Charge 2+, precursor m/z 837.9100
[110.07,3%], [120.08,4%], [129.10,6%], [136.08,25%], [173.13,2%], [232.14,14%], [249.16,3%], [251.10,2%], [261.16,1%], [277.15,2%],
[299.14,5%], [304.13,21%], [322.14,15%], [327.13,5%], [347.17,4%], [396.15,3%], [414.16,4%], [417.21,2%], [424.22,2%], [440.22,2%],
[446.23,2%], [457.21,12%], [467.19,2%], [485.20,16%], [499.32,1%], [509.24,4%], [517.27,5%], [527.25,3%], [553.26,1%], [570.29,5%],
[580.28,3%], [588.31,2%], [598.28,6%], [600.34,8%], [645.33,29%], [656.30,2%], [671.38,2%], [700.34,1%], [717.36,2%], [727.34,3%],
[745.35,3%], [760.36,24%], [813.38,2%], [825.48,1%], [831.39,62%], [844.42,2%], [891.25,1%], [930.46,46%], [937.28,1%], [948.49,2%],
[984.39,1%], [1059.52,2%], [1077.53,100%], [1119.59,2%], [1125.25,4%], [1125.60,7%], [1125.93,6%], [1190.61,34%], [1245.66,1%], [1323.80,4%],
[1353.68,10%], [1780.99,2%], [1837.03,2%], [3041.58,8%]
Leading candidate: ASYYIFVADGAAVDGR
Match confidence: secure
Molecular formula: C76H111N19O24
Monoisotopic mass: 1673.8049 Da
Precursor error: +0.3 ppm
Bond coverage: 12 of 15
Protein: Ferric-chelate reductase 1 (FRRS1, A2VE04)
Species: Bos taurus
Measured neutral mass: 1673.805 Da
Stretches of unproven order: A1-Y3, G15-R16
Peak labels: 120.08 is imm F | 136.08 is imm Y | 232.14 is y2 | 249.16 is internal YI-CO | 251.10 is internal SY | 261.16 is internal IF | 277.15 is internal YI | 299.14 is internal YY-CO | 304.13 is b3-H2O | 322.14 is b3 | 327.13 is internal YY | 347.17 is y3 | 396.15 is internal SYY-H2O | 414.16 is internal SYY | 424.22 is internal YIF | 440.22 is internal YYI | 446.23 is y4 | 457.21 is a4 | 467.19 is b4-H2O | 485.20 is b4 | 517.27 is y5 | 527.25 is internal SYYI | 570.29 is y6-H2O | 580.28 is b5-H2O | 588.31 is y6 | 598.28 is b5 | 645.33 is y7 | 717.36 is a6 | 727.34 is b6-H2O | 745.35 is b6 | 760.36 is y8 | 813.38 is y9-H2O | 831.39 is y9 | 844.42 is b7 | 930.46 is y10 | 1059.52 is y11-H2O | 1077.53 is y11 | 1190.61 is y12 | 1353.68 is y13

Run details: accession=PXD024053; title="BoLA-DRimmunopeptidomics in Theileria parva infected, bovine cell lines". Sampled organism(s): Bos taurus. Which protease was used? None; the peptides were measured undigested.